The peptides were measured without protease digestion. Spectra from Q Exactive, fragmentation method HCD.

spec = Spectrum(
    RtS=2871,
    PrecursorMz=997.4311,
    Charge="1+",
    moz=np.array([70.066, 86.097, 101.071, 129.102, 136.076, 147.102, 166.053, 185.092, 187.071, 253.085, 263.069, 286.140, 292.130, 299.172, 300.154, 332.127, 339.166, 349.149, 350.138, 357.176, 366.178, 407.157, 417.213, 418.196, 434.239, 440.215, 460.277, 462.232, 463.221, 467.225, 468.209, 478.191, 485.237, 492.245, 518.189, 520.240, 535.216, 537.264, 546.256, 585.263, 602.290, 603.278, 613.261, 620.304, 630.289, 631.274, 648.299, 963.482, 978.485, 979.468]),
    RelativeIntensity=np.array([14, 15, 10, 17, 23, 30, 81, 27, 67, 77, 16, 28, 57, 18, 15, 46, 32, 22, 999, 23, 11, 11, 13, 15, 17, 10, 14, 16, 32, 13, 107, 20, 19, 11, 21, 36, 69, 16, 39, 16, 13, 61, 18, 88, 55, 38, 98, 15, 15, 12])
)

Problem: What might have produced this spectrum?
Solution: GEYQGIPSM(+15.99) (99%)

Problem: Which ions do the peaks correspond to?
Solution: imm. P = 70.066 | imm. L/I = 86.097 | imm. Q = 101.071 | imm. Y = 136.076 | y1 = 166.053 | internal PS = 185.092 | b2 = 187.071 | y2 = 253.085 | y3-CH4SO = 286.140 | internal YQ = 292.130 | internal QGI = 299.172 | y3-H2O = 332.127 | internal YQG = 349.149 | b3 = 350.138 | internal YQGI = 462.232 | y4 = 463.221 | b4 = 478.191 | b5-NH3 = 518.189 | y5 = 520.240 | b5 = 535.216 | a6 = 620.304 | b6-H2O = 630.289 | b6-NH3 = 631.274 | b6 = 648.299